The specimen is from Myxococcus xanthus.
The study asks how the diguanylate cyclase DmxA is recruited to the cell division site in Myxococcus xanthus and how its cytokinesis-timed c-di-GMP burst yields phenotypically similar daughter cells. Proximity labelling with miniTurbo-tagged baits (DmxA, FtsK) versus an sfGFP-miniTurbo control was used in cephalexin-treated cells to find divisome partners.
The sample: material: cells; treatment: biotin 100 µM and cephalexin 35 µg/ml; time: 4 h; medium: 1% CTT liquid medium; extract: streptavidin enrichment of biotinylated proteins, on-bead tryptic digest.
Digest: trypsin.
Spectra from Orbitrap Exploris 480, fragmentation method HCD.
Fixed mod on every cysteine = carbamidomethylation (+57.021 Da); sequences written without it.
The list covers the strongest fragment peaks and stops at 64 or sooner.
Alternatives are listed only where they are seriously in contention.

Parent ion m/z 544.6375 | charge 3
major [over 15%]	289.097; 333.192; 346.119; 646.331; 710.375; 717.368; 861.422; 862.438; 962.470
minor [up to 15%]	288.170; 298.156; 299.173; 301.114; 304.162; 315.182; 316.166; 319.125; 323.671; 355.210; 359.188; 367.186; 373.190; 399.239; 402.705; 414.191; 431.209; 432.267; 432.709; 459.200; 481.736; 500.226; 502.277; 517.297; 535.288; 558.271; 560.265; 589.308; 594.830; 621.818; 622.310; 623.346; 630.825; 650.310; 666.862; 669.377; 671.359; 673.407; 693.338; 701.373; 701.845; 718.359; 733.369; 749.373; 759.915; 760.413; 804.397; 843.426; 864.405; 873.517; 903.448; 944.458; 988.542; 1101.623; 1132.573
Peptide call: LVSSGSIDSIRPTATK, 99%
Monoisotopic mass: 1630.8890 Da
Share of listed intensity explained: 20%
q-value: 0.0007
Protein's organism: Myxococcus xanthus
Neutral mass: 1630.891 Da
Peptide ends: one end was not made by the enzyme
Labelled peaks:
517.297 → y5
673.407 → y6
873.517 → y8
988.542 → y9
1101.623 → y10
594.830 → y11^2
623.346 → y12^2
666.862 → y13^2
710.375 → y14^2
759.915 → y15^2
701.373 → y14-H2O^2
760.413 → y15^2 13C